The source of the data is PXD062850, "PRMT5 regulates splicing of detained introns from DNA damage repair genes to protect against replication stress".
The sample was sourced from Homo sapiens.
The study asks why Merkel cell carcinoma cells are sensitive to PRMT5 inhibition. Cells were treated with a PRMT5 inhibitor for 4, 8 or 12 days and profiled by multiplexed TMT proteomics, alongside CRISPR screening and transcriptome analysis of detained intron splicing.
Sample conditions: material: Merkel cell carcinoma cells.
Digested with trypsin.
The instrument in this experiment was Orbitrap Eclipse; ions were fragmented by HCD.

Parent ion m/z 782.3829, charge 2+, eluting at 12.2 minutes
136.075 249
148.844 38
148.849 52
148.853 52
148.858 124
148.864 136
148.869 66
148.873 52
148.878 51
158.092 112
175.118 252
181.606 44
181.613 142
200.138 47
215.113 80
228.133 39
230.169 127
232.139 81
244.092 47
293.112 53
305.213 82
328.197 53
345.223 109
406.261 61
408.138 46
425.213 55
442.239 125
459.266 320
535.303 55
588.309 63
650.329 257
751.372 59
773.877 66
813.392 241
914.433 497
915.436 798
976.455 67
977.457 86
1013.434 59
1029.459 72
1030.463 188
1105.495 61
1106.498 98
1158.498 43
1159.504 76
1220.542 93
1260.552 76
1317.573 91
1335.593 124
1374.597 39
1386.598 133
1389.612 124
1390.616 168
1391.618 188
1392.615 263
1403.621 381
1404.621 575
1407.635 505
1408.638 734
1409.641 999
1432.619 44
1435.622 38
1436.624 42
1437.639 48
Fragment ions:
| m/z | ion |
|---|---|
| 914.43 | y7 |
| 459.27 | y4 |
| 650.33 | b3 |
| 175.12 | y1 |
| 136.08 | Imm-Y |
| 813.39 | b4 |
| 442.24 | y4-NH3 |
| 158.09 | y1-NH3 |
| 345.22 | y3 |
| 305.21 | tag ion |
| 232.14 | y2 |
| 215.11 | y2-NH3 |
| 1029.46 | y8 |
| 976.46 | b5 |
| 588.31 | y5 |
| 1105.50 | b6 |
| 406.26 | b1 |
| 751.37 | y6 |
| 535.30 | b2 |
| 328.20 | y3-NH3 |
| 408.14 | internal EDY |
| 1158.50 | y9 |
Possible identities: {"(+304.21)-TEDYYENLGR": "99%"}
Theoretical neutral mass: 1562.7537 Da
Intensity explained: 29%
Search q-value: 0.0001
From protein: Nesprin-2 (SYNE2, Q8WXH0)
Location: 1634-1643
Species: Homo sapiens
Neutral mass: 1562.751 Da